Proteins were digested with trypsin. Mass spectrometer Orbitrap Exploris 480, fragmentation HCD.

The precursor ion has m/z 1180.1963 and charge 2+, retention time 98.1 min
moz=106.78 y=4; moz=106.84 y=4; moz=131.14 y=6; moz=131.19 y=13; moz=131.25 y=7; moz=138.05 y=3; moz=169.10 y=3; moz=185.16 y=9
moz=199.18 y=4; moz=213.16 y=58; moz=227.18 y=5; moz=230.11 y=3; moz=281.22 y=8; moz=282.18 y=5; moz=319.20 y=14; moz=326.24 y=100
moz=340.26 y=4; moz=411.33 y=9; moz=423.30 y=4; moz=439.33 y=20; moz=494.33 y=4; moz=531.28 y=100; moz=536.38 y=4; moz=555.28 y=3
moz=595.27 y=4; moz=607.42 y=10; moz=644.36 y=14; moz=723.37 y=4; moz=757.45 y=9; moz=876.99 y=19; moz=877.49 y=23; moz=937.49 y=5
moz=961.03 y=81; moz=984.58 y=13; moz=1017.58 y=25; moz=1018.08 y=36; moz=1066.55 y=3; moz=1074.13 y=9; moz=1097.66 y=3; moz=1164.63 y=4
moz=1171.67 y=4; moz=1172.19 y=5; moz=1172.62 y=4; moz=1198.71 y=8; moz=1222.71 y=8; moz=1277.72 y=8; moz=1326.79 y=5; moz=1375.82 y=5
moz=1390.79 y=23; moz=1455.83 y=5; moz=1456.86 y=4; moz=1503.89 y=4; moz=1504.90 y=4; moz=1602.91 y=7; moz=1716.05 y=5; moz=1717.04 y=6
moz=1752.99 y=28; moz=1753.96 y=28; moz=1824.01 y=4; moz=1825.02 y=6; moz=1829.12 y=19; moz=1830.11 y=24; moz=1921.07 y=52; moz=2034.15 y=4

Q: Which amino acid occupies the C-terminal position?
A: Lysine, written K.

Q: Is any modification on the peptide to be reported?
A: No, none.

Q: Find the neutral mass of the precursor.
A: 2358.378 Da. Working: subtract the proton mass 1.00728 from the m/z, then multiply by 2.

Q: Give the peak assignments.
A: [(319.20, "y3"), (531.28, "y5"), (644.36, "y6"), (757.45, "y7"), (984.58, "y10"), (1097.66, "y11"), (1198.71, "y12"), (1326.79, "y13"), (1455.83, "y14"), (1752.99, "y17"), (876.99, "y17^2"), (1824.01, "y18"), (1921.07, "y19"), (961.03, "y19^2"), (2034.15, "y20"), (1017.58, "y20^2"), (1074.13, "y21^2"), (213.16, "b2"), (326.24, "b3"), (439.33, "b4"), (536.38, "b5"), (607.42, "b6"), (1375.82, "b13"), (1716.05, "b17"), (1829.12, "b18"), (185.16, "a2"), (411.33, "a4"), (1171.67, "precursor-17^2"), (169.10, "internal PA"), (199.18, "internal LI-28"), (227.18, "internal LI"), (282.18, "internal LPA"), (340.26, "internal LIL"), (555.28, "internal PAEEK"), (595.27, "internal PAPAEE"), (877.49, "y17^2 isotope"), (1018.08, "y20^2 isotope"), (1825.02, "y18 isotope"), (1830.11, "b18 isotope")]

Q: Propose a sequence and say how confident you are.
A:
1. VLILPAPAEEKTIGGIIIPDTAK (prob. 99%)